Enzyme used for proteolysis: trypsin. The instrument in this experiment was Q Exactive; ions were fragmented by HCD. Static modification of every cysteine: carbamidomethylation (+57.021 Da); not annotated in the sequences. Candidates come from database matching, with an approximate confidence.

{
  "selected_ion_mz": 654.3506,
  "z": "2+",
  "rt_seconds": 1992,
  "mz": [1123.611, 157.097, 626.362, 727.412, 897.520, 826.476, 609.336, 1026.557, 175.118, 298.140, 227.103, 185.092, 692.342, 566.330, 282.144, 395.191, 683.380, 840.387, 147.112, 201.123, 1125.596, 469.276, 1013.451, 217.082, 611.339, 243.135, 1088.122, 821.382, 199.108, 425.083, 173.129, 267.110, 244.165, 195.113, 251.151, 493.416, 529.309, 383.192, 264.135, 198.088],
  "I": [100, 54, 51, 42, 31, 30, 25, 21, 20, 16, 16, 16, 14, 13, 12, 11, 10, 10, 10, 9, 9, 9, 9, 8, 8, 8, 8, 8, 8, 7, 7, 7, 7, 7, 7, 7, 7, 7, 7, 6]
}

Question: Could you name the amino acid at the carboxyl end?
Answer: Arginine (R).

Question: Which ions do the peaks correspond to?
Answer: y1 (175.118); y5 (529.309); y6 (626.362); y7 (727.412); y8 (826.476); y9 (897.520); y10 (1026.557); y11 (1123.611); b2 (185.092); b3 (282.144); y6-NH3 (609.336); b3-H2O (264.135); a2 (157.097); internal VT-CO (173.129); internal PP (195.113); internal TP (199.108); internal VT (201.123); internal PE (227.103); internal PEA (298.140); internal TPPS (383.192); internal PPEA (395.191)

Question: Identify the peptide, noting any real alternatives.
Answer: SPPEAVTPPSLGR (prob. 0.99)